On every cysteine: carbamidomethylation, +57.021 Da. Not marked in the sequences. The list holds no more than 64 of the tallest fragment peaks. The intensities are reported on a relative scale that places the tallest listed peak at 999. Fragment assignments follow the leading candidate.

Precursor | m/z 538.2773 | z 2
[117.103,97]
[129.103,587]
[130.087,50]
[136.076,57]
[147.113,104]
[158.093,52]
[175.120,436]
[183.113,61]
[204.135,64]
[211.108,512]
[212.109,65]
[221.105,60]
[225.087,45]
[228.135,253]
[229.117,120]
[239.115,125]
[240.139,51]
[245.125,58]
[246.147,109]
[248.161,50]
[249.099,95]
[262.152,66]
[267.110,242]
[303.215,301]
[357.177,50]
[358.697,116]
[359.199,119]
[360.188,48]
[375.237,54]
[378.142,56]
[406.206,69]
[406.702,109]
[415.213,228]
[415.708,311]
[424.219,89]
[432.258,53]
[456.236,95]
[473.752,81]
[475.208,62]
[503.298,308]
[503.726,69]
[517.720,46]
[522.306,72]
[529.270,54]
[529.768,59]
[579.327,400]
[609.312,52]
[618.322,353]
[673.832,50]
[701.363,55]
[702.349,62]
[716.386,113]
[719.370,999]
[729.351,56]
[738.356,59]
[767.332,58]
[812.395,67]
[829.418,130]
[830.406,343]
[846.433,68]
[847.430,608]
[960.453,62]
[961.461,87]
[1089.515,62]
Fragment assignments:
175.120: y1 +R
303.215: y2 +K
432.258: y3 +E
503.298: y4 +A
618.322: y5 +D
719.370: y6 +T
360.188: y6(2+)
847.430: y7 +Q
424.219: y7(2+)
473.752: y8(2+) +V
229.117: b2 +[+42.0106]-SV
357.177: b3 +Q
158.093: y1-NH3
701.363: y6-H2O
702.349: y6-NH3
829.418: y7-H2O
830.406: y7-NH3
415.213: y7-H2O(2+)
415.708: y7-NH3(2+)
211.108: b2-H2O
529.270: p-H2O(2+)
228.135: int. VQ
212.109: b2-H2O isotope
529.768: p-H2O(2+) isotope
Proposed sequence: [+42.0106]-SVQTDAEKR, probable, 90%
PTMs: acetylation on the N-terminus | Elemental formula: C43H74N14O18 | Calculated mass: 1074.5306 Da | Error: +8.8 ppm | Intensity explained: 59% | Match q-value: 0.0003 | Protein: Alpha-1,4 glucan phosphorylase (100144545, B2CMB5) | Location: 2-10 | Protein's organism: Bombyx mori | Observed mass: 1074.540 Da | Stretches of unproven order: none

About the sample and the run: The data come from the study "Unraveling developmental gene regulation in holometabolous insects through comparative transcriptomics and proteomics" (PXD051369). Sampled organism(s): Bombyx mori. Experimental condition: material: whole animal; time: pupa, day 3 post-pupation; stage: pupa. The sample was digested using trypsin. Peptides were fragmented with HCD and the spectra were recorded on Orbitrap Exploris 480.